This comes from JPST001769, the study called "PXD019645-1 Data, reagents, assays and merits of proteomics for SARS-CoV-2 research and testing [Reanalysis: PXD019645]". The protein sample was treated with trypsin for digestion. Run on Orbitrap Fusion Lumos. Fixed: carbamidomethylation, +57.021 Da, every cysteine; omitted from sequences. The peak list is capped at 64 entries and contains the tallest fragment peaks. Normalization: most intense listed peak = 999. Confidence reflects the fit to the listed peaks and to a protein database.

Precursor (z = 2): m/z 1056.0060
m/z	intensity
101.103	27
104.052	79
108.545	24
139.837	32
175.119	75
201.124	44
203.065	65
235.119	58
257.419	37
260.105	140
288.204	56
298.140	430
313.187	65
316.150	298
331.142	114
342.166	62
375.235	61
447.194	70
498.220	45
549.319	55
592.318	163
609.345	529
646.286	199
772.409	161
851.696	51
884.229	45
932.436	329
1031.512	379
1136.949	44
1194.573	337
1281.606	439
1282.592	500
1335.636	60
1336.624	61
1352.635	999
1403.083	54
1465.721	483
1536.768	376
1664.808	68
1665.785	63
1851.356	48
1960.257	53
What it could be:
#1 DSLMQALASYVCYPHSLR 0.99
Mods: only the fixed ones | Theoretical neutral mass: 2109.9976 Da | Mass error: -0.1 ppm | Bond coverage: 15 of 17 | Precursor neutral mass: 2109.997 Da | Order taken from the database: D1-S2, P14-H15
Fragment annotation: 1352.635 -> y11 | 609.345 -> y5 | 1465.721 -> y12 | 1281.606 -> y10 | 298.140 -> b3-H2O | 1031.512 -> y8 | 1536.768 -> y13 | 1194.573 -> y9 | 932.436 -> y7 | 316.150 -> b3 | 646.286 -> b6 | 592.318 -> y5-NH3 | 772.409 -> y6 | 260.105 -> int(MQ) | 331.142 -> int(MQA) | 104.052 -> imm. M | 175.119 -> y1 | 447.194 -> b4 | 1664.808 -> y14 | 313.187 -> int(QAL) | 203.065 -> b2 | 375.235 -> y3 | 235.119 -> int(PH) | 288.204 -> y2 | 201.124 -> int(SL)